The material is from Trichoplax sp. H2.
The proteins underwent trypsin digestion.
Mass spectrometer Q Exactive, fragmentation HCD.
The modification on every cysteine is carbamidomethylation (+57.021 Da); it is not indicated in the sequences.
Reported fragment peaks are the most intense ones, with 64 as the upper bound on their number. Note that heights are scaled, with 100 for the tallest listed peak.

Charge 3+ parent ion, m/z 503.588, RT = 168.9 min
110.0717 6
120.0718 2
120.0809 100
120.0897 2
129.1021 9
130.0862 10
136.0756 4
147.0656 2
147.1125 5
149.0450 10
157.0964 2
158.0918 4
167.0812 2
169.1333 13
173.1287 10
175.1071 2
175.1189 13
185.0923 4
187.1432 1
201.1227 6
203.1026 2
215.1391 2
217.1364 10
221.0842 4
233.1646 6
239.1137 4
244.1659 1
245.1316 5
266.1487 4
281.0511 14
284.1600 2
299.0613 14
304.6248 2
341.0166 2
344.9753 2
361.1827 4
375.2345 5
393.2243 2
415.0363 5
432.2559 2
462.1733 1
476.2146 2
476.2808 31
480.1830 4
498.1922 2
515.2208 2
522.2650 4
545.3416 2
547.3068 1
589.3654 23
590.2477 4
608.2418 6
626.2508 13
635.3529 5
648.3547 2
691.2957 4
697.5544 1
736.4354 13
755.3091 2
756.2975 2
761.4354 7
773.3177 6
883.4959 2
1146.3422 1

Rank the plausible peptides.
- HTN[Deamidated]GSQFFITTVR, probable, 95%

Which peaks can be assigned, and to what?
120.0809 [imm. F], 476.2808 [y4], 589.3654 [y5], 175.1189 [y1], 736.4354 [y6], 626.2508 [b6], 173.1287 [internal-TV-CO], 773.3177 [b7], 608.2418 [b6-H2O], 110.0717 [imm. H], 201.1227 [internal-TV], 375.2345 [y3], 158.0918 [y1-NH3], 480.1830 [b5-H2O], 239.1137 [b2], 185.0923 [internal-TT-H2O], 175.1071 [internal-TT-CO], 304.6248 [b6-H2O²⁺], 755.3091 [b7-H2O], 203.1026 [internal-TT], 215.1391 [internal-IT], 756.2975 [b7-NH3], 883.4959 [y7], 498.1922 [b5], 187.1432 [internal-IT-CO]

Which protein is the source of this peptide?
Peptidyl-prolyl cis-trans isomerase (TRIADDRAFT_37364, B3RS46, Trichoplax adhaerens), residues 132 to 144.

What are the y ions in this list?
y1, y3, y4, y5, y6 and y7.